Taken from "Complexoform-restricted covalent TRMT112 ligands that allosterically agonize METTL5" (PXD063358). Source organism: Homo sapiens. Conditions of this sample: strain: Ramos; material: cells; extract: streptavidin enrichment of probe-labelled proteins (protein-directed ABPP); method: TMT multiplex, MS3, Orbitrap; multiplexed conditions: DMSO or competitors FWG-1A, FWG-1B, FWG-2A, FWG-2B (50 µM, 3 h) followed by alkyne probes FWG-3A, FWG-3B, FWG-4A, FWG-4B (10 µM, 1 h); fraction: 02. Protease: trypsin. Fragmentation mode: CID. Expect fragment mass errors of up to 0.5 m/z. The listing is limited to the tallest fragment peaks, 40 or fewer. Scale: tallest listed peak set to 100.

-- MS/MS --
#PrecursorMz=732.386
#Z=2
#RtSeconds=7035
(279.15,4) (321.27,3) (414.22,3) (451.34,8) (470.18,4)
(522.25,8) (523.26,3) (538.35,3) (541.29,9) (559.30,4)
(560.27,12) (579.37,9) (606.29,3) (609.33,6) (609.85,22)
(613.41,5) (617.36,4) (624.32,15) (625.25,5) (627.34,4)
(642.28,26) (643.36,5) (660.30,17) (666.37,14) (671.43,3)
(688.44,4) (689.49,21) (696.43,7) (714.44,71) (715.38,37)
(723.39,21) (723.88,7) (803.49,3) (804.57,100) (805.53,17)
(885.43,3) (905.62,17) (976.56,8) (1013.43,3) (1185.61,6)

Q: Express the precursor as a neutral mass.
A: Computed: 1462.757 Da. Method: (m/z − 1.00728) × 2.

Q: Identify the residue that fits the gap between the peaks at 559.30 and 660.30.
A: The spacing of 101.00 matches threonine (T), whose residue mass is 101.05.

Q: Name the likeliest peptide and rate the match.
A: TEGAEATPGAQK(tmtpro) 0.99

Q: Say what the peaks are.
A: 804.57 = y5; 642.28 = b7-H2O; 723.39 = precursor-H2O++; 689.49 = y4-H2O; 905.62 = y6; 805.53 = y5 iso1; 660.30 = b7; 579.37 = y2; 541.29 = b6-H2O; 976.56 = y7; 451.34 = y1; 643.36 = b7-H2O iso1; 470.18 = b5-H2O; 617.36 = y10++; 559.30 = b6; 1013.43 = b11; 885.43 = b10

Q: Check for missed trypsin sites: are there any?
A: None.

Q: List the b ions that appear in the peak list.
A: b6, b7, b10 and b11.